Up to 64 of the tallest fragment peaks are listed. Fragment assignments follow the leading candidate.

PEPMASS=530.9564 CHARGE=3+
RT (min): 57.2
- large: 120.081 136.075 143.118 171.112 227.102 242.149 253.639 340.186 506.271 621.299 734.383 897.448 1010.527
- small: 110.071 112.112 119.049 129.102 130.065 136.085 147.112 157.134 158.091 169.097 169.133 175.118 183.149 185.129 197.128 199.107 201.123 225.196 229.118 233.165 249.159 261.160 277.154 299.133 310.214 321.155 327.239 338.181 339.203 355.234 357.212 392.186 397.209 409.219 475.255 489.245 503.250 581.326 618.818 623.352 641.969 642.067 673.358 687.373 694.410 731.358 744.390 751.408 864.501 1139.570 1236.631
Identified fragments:
136.075: Imm-Y
143.118: a2+
157.134: internal-IA-CO
158.091: y1-NH3+
169.097: internal-PA
171.112: b2+
175.118: y1+
185.129: internal-IA
199.107: internal-PE-CO
201.123: internal-LD-CO
227.102: internal-PE
229.118: internal-LD
242.149: b3+
249.159: internal-LY-CO
253.639: y4++
277.154: internal-LY
321.155: y2-NH3+
327.239: a4+
338.181: y2+
340.186: internal-LPE
355.234: b4+
392.186: y3-NH3+
397.209: internal-LDPA
409.219: y3+
489.245: y4-NH3+
503.250: internal-PELY
506.271: y4+
581.326: b6+
618.818: y10++
621.299: y5+
694.410: b7+
731.358: internal-PELYLD
734.383: y6+
897.448: y7+
1010.527: y8+
1139.570: y9+
1236.631: y10+
Proposed peptides:
1) GIALPELYLDPAYR (99%)
Chemical formula: C75H115N17O21 | Calculated monoisotopic mass: 1589.8453 Da | Explained intensity: 84% | Cleavages seen: 12 of 13 | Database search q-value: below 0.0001 | From protein: Carnitine O-palmitoyltransferase 2, mitochondrial (CPT2, A0A8C0PW96) | Observed mass: 1589.847 Da

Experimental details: Species: Canis lupus lupus. Sample details: material: periodontal ligament stem cells. Digestion of the proteins employed trypsin. The instrument was Q Exactive.